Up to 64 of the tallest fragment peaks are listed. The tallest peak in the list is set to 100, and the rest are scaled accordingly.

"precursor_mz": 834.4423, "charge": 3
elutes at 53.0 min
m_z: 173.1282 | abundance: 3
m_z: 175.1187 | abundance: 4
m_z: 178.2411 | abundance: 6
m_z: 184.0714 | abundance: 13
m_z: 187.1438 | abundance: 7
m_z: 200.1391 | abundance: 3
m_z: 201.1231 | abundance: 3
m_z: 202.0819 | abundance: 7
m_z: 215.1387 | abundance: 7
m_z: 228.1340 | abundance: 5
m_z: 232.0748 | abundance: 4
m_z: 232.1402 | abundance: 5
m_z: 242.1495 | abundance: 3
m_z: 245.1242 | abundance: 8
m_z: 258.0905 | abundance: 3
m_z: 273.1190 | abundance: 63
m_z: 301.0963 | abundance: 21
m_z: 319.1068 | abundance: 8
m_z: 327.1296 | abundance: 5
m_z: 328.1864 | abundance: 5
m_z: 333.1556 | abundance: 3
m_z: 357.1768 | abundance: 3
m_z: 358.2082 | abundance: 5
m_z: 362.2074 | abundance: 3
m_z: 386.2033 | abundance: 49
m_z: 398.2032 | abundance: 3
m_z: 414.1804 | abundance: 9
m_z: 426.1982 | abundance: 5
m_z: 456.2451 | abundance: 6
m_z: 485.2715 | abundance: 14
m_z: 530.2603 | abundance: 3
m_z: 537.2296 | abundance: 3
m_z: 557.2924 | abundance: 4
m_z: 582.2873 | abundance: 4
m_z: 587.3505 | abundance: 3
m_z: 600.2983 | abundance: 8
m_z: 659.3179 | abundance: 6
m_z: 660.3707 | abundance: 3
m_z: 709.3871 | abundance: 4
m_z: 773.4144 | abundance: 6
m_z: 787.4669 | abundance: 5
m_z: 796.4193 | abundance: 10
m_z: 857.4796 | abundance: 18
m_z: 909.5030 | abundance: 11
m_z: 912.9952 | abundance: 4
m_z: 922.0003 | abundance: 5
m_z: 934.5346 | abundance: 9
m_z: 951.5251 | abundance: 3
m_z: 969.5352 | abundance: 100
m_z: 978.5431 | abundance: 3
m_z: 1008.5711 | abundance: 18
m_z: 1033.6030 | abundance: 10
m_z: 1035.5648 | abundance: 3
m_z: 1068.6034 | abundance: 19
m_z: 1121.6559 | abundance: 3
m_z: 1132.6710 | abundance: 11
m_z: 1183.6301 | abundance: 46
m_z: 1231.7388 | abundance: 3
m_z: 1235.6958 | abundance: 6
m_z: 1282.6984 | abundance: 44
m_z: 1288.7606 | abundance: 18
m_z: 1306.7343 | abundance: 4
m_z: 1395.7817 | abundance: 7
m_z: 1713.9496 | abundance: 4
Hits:
1. [Carbamyl]-GMSLNLEPDNVGVVVFGNDKLIK, 0.85
Modifications: carbamylation on the N-terminus
Chemical formula: C110H181N29O35S
Bonds covered: 13 of 22
Taxon: Homo sapiens
Precursor neutral mass: 2500.305 Da
Order not shown by the fragments: G1-M2, P8-V11, G17-K20, L21-K23
Fragment matches:
m_z: 173.1282 | abundance: 3 | id: unassigned
m_z: 175.1187 | abundance: 4 | id: unassigned
m_z: 178.2411 | abundance: 6 | id: unassigned
m_z: 184.0714 | abundance: 13 | id: unassigned
m_z: 187.1438 | abundance: 7 | id: y3++
m_z: 200.1391 | abundance: 3 | id: unassigned
m_z: 201.1231 | abundance: 3 | id: unassigned
m_z: 202.0819 | abundance: 7 | id: unassigned
m_z: 215.1387 | abundance: 7 | id: unassigned
m_z: 228.1340 | abundance: 5 | id: unassigned
m_z: 232.0748 | abundance: 4 | id: b2+
m_z: 232.1402 | abundance: 5 | id: unassigned
m_z: 242.1495 | abundance: 3 | id: unassigned
m_z: 245.1242 | abundance: 8 | id: unassigned
m_z: 258.0905 | abundance: 3 | id: unassigned
m_z: 273.1190 | abundance: 63 | id: unassigned
m_z: 301.0963 | abundance: 21 | id: b3-H2O+
m_z: 319.1068 | abundance: 8 | id: b3+
m_z: 327.1296 | abundance: 5 | id: PDN internal
m_z: 328.1864 | abundance: 5 | id: unassigned
m_z: 333.1556 | abundance: 3 | id: unassigned
m_z: 357.1768 | abundance: 3 | id: NLE internal
m_z: 358.2082 | abundance: 5 | id: unassigned
m_z: 362.2074 | abundance: 3 | id: unassigned
m_z: 386.2033 | abundance: 49 | id: unassigned
m_z: 398.2032 | abundance: 3 | id: unassigned
m_z: 414.1804 | abundance: 9 | id: b4-H2O+
m_z: 426.1982 | abundance: 5 | id: PDNV internal
m_z: 456.2451 | abundance: 6 | id: unassigned
m_z: 485.2715 | abundance: 14 | id: unassigned
m_z: 530.2603 | abundance: 3 | id: unassigned
m_z: 537.2296 | abundance: 3 | id: unassigned
m_z: 557.2924 | abundance: 4 | id: unassigned
m_z: 582.2873 | abundance: 4 | id: PDNVGV internal
m_z: 587.3505 | abundance: 3 | id: unassigned
m_z: 600.2983 | abundance: 8 | id: unassigned
m_z: 659.3179 | abundance: 6 | id: b6+
m_z: 660.3707 | abundance: 3 | id: unassigned
m_z: 709.3871 | abundance: 4 | id: unassigned
m_z: 773.4144 | abundance: 6 | id: unassigned
m_z: 787.4669 | abundance: 5 | id: y7+
m_z: 796.4193 | abundance: 10 | id: unassigned
m_z: 857.4796 | abundance: 18 | id: y16++
m_z: 909.5030 | abundance: 11 | id: unassigned
m_z: 912.9952 | abundance: 4 | id: y17-H2O++
m_z: 922.0003 | abundance: 5 | id: y17++
m_z: 934.5346 | abundance: 9 | id: y8+
m_z: 951.5251 | abundance: 3 | id: unassigned
m_z: 969.5352 | abundance: 100 | id: y18-H2O++
m_z: 978.5431 | abundance: 3 | id: y18++
m_z: 1008.5711 | abundance: 18 | id: unassigned
m_z: 1033.6030 | abundance: 10 | id: y9+
m_z: 1035.5648 | abundance: 3 | id: y19++
m_z: 1068.6034 | abundance: 19 | id: unassigned
m_z: 1121.6559 | abundance: 3 | id: unassigned
m_z: 1132.6710 | abundance: 11 | id: y10+
m_z: 1183.6301 | abundance: 46 | id: unassigned
m_z: 1231.7388 | abundance: 3 | id: y11+
m_z: 1235.6958 | abundance: 6 | id: unassigned
m_z: 1282.6984 | abundance: 44 | id: unassigned
m_z: 1288.7606 | abundance: 18 | id: y12+
m_z: 1306.7343 | abundance: 4 | id: unassigned
m_z: 1395.7817 | abundance: 7 | id: unassigned
m_z: 1713.9496 | abundance: 4 | id: y16+

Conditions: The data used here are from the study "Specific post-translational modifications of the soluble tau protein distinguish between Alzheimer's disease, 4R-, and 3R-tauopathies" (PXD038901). Sample species: Homo sapiens. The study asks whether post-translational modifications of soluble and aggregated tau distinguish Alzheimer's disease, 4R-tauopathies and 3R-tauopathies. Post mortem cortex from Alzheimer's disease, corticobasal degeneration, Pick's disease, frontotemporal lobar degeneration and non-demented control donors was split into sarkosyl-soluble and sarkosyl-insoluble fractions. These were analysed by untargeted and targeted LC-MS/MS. Conditions of this sample: material: post mortem brain cortex. The digestion used trypsin. MS2 spectra: HCD, acquired on Orbitrap Fusion Lumos.